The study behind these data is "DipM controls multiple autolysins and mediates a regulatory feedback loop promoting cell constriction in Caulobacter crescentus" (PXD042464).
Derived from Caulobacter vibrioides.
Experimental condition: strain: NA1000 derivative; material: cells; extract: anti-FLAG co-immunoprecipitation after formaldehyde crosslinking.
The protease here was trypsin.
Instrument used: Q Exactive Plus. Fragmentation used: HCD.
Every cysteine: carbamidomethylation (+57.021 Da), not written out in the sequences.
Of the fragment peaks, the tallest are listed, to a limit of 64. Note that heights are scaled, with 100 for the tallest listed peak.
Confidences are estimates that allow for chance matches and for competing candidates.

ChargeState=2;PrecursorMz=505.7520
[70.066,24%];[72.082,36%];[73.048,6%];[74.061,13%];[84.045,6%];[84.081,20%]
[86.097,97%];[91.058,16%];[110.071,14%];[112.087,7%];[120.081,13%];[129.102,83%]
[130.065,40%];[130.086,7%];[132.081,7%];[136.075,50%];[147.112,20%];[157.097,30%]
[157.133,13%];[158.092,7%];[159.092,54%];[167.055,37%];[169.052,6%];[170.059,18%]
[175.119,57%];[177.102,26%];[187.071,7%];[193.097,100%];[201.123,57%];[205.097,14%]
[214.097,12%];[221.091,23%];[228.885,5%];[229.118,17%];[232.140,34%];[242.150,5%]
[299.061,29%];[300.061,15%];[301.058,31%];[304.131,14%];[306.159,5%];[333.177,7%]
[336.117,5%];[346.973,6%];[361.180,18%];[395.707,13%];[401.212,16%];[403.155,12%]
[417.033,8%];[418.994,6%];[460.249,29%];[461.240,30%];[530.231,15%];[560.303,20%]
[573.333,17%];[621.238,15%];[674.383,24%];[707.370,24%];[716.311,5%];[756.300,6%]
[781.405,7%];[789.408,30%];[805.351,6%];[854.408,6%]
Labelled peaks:
mz,ion
72.082,Imm-V
84.045,Imm-E-18
84.081,Imm-K-17
120.081,Imm-F
129.102,a2
130.086,y1-17
147.112,y1
157.097,b2
304.131,b3
333.177,y3
461.240,y5
560.303,y6
707.370,y7
854.408,y8
Suggested sequence: GVM[Oxidation]FVGAGEK
Assignment confidence: high, 99%
Chemical formula: C44H71N11O14S
Theoretical neutral mass: 1009.4903 Da
Error: -0.8 ppm
Explained intensity: 23%
Protein match: Large ribosomal subunit assembly factor BipA (bipA, A0A0H3C6J8)
Residues: 514-523
Species: Caulobacter vibrioides
Observed mass: 1009.489 Da